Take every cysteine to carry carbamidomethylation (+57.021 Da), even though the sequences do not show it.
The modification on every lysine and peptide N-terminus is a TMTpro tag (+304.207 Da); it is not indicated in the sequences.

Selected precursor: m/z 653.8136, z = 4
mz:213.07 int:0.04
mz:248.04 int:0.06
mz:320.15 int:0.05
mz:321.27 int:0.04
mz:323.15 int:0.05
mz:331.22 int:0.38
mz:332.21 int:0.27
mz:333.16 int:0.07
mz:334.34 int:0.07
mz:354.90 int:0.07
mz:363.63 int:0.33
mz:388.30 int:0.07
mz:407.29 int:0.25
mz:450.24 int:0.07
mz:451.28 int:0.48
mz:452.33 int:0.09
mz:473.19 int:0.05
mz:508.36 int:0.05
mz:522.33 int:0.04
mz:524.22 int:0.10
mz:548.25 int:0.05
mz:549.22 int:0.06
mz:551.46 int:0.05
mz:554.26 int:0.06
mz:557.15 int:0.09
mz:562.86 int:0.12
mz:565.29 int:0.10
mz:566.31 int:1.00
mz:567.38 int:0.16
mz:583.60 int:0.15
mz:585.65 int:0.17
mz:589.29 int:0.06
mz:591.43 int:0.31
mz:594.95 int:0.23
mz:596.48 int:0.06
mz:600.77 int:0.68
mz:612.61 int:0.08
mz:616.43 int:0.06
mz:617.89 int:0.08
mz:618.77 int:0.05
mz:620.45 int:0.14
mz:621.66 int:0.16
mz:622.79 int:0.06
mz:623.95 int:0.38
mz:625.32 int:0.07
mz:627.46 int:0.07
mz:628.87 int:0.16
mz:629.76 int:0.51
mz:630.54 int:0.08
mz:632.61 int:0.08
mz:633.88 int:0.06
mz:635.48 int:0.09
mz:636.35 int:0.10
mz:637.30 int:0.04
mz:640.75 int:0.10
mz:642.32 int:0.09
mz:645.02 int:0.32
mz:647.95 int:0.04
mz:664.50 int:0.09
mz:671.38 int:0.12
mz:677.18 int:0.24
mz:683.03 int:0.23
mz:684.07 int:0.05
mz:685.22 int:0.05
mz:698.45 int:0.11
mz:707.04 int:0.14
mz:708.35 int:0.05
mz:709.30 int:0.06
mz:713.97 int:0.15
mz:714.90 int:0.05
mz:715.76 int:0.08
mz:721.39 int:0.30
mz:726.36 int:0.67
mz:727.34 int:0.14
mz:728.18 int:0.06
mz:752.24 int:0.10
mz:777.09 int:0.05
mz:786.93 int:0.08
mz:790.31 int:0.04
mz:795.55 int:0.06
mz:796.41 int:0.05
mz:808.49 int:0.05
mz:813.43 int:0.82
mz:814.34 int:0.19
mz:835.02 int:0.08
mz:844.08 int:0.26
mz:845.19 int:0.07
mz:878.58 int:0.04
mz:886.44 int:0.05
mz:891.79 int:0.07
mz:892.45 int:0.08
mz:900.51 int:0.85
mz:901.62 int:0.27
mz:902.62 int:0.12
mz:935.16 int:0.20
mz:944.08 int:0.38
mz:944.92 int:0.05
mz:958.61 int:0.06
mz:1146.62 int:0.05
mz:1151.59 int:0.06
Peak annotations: y_1 +K (451.28), y_2 +D (566.31), y_3 +C (726.36), y_3++ (363.63), y_4 +S (813.43), y_4++ (407.29), y_7++ +CNI (600.77), b_10++ (707.04), b_11++ +C (786.93), b_12++ +N (844.08), b_13++ +I (900.51), b_14++ +S (944.08), y_3-H2O (708.35), y_1 isotope (452.33), y_2 isotope (567.38), y_3 isotope (727.34), y_4 isotope (814.34)
Candidate: DDQNPHSSNICNISCDK
Estimated probability: 0.99
Close rivals: none in contention
Theoretical neutral mass: 2611.2252 Da; Precursor mass error: +0.0 ppm; Intensity explained: 42%; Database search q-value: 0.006; From protein: Alpha-lactalbumin (LALBA, P00711); Protein's organism: Bos taurus; Neutral mass: 2611.225 Da; Residues whose order the peaks leave open: D1-I10

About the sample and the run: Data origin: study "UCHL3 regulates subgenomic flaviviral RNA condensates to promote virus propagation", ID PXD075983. The sample derives from Homo sapiens. Sample details: strain: HEK293; material: streptavidin pulldown of cell lysate; extract: biotinylated proteins (BASU proximity labelling, streptavidin enrichment); mixed conditions: ZIKV sfRNA-BoxB or control RNA motif, Zika virus or mock infection. The proteins were cleaved with trypsin. MS instrument: Q Exactive HF | fragmentation: CID. The fragment scans are low resolution (about ±0.5 m/z).